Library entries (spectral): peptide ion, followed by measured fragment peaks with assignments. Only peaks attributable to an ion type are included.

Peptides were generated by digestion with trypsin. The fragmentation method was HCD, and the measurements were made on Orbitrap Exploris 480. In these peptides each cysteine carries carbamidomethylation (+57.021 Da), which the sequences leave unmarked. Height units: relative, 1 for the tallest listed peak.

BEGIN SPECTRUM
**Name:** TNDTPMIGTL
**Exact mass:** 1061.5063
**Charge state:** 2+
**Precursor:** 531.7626
• 104.0530 → 0.21 (imm M)
• 131.0818 → 0.35 (int. GT-CO)
• 132.1022 → 1.00 (y1)
• 159.0766 → 0.71 (int. GT)
• 171.1133 → 0.10 (int. IG)
• 188.1037 → 0.09 (a2)
• 199.0711 → 0.11 (b2-NH3)
• 201.1051 → 0.10 (int. PM-CO)
• 215.1389 → 0.26 (y2-H2O)
• 216.0982 → 0.50 (b2)
• 229.1002 → 0.46 (int. PM)
• 233.1495 → 0.51 (y2)
• 272.1608 → 0.62 (y3-H2O)
• 290.1718 → 0.19 (y3)
• 314.0959 → 0.10 (b3-NH3)
• 331.1246 → 0.32 (b3)
• 342.1849 → 0.30 (int. PMI)
• 385.2463 → 0.27 (y4-H2O)
• 399.2070 → 0.09 (int. PMIG)
• 414.1606 → 0.10 (b4-H2O)
• 415.1467 → 0.19 (b4-NH3)
• 432.1740 → 0.33 (b4)
• 445.1744 → 0.14 (int. DTPM)
• 613.3381 → 0.57 (y6-H2O)
• 631.3510 → 0.22 (y6)
• 642.2564 → 0.13 (b6-H2O)
• 660.2651 → 0.39 (b6)
• 714.3920 → 0.12 (y7-H2O)
• 755.3394 → 0.10 (b7-H2O)
• 773.3483 → 0.14 (b7)
• 812.3651 → 0.15 (b8-H2O)
• 813.3546 → 0.10 (b8-NH3)
• 829.4105 → 0.11 (y8-H2O)
• 830.3793 → 0.17 (b8)
END SPECTRUM
Reliability: high, 99%